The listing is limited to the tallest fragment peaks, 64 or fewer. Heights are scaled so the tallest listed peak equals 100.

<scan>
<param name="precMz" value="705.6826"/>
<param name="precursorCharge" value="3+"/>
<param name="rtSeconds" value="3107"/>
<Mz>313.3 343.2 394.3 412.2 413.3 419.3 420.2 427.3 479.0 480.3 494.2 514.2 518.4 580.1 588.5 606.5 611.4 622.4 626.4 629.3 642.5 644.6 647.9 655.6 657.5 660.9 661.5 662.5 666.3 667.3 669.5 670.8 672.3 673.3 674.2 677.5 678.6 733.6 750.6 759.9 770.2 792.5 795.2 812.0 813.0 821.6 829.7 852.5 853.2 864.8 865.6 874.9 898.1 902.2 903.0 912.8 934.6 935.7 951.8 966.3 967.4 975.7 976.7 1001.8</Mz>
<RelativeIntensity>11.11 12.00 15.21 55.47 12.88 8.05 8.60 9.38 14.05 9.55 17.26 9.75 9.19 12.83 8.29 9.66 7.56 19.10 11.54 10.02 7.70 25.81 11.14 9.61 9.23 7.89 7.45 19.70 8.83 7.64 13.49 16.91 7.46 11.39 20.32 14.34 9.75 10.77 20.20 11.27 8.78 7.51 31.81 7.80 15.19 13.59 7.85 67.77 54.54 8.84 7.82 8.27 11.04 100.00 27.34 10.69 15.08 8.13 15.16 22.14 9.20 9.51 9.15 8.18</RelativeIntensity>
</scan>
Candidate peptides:
  LAKVDATEESDLAQQYGVR with a sodium ion in place of a proton (+21.982 Da); the site is not settled, strong
Peak assignments: y4 at 494.2, y5 at 622.4, y6 at 750.6, y7 at 821.6, y8 at 934.6, y10(2+) at 580.1, y14(2+) at 795.2, y15(2+) at 852.5, y16(2+) at 902.2, y17(2+) at 966.3, y18(2+) at 1001.8, b4 at 412.2, b12(2+) at 647.9, b4-18 at 394.3, b3 or y3-18 at 313.3, y11(2+) or y17(3+) at 644.6, b4+i at 413.3, y8+i at 935.7

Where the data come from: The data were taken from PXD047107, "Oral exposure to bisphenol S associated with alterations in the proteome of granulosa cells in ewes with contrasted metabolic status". Species: Ovis aries. The study examines how chronic oral bisphenol S exposure (0 or 50 µg/kg/day) affects the granulosa cell proteome of ewes on restricted or well-fed diets, in a 2x2 design with 4 pooled biological replicates per group. Recorded for this sample: strain: Ile-de-France; material: granulosa cells from preovulatory follicles; fraction: gel band 3. Protein cleavage by trypsin. Note that the instrument was LTQ Orbitrap Velos. Fragments were measured at unit resolution, so match them within 0.5 m/z.